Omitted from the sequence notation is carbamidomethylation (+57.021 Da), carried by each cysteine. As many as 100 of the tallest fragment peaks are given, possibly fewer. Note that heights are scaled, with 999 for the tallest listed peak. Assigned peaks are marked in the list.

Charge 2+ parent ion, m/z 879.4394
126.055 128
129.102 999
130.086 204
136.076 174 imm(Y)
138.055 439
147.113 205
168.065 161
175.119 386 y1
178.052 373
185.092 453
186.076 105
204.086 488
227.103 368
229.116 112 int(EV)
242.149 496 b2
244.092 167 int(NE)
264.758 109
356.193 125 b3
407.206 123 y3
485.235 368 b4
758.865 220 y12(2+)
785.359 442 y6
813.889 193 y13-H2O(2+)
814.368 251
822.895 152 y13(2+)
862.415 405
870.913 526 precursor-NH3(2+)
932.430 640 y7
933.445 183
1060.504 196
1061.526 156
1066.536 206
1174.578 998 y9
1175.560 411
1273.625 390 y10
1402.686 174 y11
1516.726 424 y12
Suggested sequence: IQNEVNKFNTYTMR
Conf.: 0.99
Modifications: none
Formula: C76H120N22O24S
Calculated monoisotopic mass: 1756.8567 Da
Error: +4.3 ppm
Share of listed intensity explained: 51%
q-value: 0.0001
Protein: Uncharacterized protein (A0A7M6UDT2)
Measured neutral mass: 1756.864 Da

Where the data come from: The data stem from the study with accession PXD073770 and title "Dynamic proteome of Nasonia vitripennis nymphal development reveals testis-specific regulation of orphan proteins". The sample is from Nasonia vitripennis. enzyme=trypsin. Instrument used: Q Exactive HF.